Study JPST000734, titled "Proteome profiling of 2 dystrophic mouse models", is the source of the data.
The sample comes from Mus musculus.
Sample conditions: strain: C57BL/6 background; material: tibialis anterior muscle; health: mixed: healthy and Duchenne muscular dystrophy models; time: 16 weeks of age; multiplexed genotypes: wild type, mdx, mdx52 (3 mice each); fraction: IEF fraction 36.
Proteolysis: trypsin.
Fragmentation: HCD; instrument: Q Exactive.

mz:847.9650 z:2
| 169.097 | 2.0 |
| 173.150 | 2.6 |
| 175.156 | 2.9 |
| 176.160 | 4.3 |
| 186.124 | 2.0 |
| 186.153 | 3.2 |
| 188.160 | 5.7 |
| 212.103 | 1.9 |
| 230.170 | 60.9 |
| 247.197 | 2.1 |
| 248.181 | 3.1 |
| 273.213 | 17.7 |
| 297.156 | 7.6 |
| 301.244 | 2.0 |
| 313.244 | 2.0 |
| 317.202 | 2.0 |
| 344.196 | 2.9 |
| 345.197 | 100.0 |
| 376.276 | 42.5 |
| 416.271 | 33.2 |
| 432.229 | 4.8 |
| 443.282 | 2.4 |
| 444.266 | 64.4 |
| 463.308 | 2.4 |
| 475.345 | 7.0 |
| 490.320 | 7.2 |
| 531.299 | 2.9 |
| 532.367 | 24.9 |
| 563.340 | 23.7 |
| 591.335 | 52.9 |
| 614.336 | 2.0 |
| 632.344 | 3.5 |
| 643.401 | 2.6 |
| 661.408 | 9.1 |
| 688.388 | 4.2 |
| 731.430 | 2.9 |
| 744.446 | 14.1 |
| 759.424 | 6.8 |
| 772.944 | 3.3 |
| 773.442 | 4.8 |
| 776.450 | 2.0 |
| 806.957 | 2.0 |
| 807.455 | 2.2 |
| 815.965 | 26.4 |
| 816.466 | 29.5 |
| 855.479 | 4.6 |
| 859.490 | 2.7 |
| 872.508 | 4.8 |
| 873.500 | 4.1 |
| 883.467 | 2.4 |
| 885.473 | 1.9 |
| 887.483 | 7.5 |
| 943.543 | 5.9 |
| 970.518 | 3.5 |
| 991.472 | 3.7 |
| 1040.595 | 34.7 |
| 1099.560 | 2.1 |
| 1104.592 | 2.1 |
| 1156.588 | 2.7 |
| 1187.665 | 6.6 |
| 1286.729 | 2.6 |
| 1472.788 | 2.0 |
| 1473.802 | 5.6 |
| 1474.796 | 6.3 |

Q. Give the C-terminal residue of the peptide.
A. It is lysine (K).

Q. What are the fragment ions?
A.
  169.097 int(PA)
  230.170 tag ion
  297.156 int(PAQ)
  317.202 a1
  344.196 int(VFP)
  345.197 b1
  376.276 y1
  416.271 a2
  444.266 b2
  475.345 y2
  532.367 y3
  563.340 a3
  591.335 b3
  643.401 y4-18
  661.408 y4
  688.388 b4
  731.430 a5
  744.446 y5-64
  759.424 b5
  815.965 parent-64^2
  816.466 parent-64^2 13C
  859.490 a6
  872.508 y6-64
  887.483 b6
  943.543 y7-64
  970.518 b7-64
  1040.595 y8-64
  1099.560 b8-64
  1104.592 y8
  1156.588 b9-64
  1187.665 y9-64
  1286.729 y10-64

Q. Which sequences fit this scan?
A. [TMT6plex]-DVFPAQM[Oxidation]EGVK[TMT6plex] - 99%

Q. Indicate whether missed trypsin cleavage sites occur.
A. None.